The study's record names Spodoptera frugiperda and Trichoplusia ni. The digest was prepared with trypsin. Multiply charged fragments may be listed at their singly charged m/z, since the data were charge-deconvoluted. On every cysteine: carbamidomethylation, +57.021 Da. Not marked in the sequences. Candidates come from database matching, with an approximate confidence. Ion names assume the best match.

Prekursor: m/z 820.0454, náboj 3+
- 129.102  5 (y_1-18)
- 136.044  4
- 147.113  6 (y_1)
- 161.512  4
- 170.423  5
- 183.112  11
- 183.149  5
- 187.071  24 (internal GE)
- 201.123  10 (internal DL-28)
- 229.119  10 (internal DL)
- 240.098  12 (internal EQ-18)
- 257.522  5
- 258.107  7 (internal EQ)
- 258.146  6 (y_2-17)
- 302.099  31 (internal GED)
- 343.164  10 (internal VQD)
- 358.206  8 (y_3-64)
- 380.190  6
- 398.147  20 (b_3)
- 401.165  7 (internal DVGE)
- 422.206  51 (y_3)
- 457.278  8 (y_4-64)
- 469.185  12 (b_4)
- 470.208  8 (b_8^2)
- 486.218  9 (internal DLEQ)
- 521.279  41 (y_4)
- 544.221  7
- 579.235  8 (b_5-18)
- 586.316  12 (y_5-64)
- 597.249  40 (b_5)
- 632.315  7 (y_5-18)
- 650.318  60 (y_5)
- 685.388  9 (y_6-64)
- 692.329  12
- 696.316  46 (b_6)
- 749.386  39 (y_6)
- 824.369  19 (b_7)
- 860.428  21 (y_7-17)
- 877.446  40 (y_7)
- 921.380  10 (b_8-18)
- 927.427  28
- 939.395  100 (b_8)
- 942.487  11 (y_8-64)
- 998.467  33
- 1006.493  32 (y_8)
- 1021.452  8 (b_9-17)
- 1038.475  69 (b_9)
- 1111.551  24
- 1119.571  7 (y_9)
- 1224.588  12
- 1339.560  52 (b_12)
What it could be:
  EMHAQVQDVGEDLEQVEVM[Oxidation]QK, 99%
PTMs: oxidation on M19
Error: -0.3 ppm
Explained intensity: 85%
Bonds covered: 15 of 20
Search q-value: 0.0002
Observed mass: 2457.114 Da
Residues whose order the peaks leave open: E1-H3, G10-D12, M19-Q20